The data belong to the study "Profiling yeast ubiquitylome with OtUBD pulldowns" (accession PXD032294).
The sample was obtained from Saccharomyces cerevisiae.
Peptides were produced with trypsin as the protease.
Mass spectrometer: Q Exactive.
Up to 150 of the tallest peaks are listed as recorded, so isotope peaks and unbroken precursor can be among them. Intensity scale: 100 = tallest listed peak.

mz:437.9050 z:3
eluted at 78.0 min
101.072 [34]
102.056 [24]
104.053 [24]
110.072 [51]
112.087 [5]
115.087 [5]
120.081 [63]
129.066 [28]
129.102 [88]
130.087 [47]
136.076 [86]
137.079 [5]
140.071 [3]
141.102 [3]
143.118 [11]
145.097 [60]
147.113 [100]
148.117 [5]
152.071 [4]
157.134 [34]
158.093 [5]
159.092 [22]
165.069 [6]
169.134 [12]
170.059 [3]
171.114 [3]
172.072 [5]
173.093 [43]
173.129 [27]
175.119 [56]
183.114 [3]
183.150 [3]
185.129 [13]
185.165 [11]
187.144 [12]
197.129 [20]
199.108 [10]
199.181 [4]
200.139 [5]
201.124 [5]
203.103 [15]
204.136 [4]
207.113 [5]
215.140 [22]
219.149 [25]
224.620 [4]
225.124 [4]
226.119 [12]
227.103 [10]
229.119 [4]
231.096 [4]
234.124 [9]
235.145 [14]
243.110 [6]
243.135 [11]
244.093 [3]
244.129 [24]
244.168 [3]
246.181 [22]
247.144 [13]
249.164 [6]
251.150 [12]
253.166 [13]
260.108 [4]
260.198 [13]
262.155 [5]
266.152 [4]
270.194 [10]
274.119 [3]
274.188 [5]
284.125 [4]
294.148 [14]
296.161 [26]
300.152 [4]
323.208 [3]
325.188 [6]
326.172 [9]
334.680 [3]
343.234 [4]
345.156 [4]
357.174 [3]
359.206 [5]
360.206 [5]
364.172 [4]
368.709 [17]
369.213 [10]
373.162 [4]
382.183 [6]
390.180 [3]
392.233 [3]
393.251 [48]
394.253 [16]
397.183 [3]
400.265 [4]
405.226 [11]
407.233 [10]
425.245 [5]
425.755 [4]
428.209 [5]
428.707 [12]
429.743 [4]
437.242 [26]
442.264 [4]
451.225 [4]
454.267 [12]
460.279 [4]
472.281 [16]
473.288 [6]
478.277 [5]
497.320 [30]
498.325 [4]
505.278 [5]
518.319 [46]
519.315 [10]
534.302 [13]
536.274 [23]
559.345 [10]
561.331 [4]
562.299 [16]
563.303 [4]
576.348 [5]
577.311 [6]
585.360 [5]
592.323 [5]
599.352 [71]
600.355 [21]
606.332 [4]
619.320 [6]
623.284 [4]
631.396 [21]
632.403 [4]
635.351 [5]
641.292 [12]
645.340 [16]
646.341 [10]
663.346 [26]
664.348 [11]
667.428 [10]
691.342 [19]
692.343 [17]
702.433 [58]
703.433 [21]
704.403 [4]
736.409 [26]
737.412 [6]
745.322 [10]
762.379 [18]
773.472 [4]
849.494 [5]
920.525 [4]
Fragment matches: 147.113 y_1+, 294.148 y_2+, 407.233 y_3+, 536.274 y_4+, 270.194 b_2+, 562.299 b_4+, 663.346 b_5+, 129.102 y_1-H2O+, 130.087 y_1-NH3+, 343.234 y_3-CH4SO+, 472.281 y_4-CH4SO+, 585.360 y_5-CH4SO+, 253.166 b_2-NH3+, 645.340 b_5-H2O+, 534.302 a_4+, 635.351 a_5+, 102.056 immonium E, 104.053 immonium M, 112.087 immonium R-NH3, 136.076 immonium Y, 137.079 immonium Y 13C, 148.117 y_1+ 13C, 473.288 y_4-CH4SO+ 13C, 563.303 b_4+ 13C, 646.341 b_5-H2O+ 13C, 664.348 b_5+ 13C
Best hit: IRYETLELM(ox)K
ID confidence: secure
Mods: oxidation on M9
Molecular formula: C58H98N14O18S
Calculated mass: 1310.6904 Da
Bond coverage: 7 of 9
Protein: U3 small nucleolar RNA-associated protein 20 (UTP20, P35194)
Precursor neutral mass: 1310.693 Da
Order not fixed by the main ion series: I1-R2, Y3-E4